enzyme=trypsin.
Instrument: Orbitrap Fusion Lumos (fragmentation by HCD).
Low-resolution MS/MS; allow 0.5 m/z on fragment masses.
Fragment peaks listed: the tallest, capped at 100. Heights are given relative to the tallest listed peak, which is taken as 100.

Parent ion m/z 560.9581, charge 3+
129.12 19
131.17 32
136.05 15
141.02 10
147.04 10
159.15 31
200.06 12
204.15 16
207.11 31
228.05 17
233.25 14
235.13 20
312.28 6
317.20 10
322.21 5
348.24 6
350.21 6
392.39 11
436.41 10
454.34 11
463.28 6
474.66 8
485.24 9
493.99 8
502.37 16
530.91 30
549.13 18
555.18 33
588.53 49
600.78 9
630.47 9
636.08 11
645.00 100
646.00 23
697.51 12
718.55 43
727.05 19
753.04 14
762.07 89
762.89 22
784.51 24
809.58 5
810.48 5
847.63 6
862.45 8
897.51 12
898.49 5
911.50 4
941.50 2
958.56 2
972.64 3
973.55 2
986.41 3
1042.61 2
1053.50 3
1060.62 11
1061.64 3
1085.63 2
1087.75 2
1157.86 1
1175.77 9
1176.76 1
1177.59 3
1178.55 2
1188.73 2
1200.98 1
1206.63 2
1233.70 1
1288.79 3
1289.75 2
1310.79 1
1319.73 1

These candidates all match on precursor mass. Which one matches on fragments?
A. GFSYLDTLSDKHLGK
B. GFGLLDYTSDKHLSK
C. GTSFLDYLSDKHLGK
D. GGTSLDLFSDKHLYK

It is C, GTSFLDYLSDKHLGK. Matched b and y ions: 10 for A, 2 for B, 18 for C and 2 for D.

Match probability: 99%
Fragment matches: y1 (147.04); y2 (204.15); y3 (317.20); y4 (454.34); y6 (697.51); y9 (1060.62); y9²⁺ (530.91); y10 (1175.77); y10²⁺ (588.53); y11 (1288.79); y11²⁺ (645.00); y12²⁺ (718.55); y13²⁺ (762.07); b2 (159.15); y1-H2O (129.12); y4-H2O (436.41); y9-H2O (1042.61); y11-H2O²⁺ (636.08); y13-H2O²⁺ (753.04); a2 (131.17); y4²⁺ or b3-H2O (228.05); y7 or b7 (784.51); b8 or y8 (897.51); precursor-H2O³⁺ (555.18); Y immonium (136.05); y9 M+1 (1061.64); y10 M+1 (1176.76); y11 M+1 (1289.75)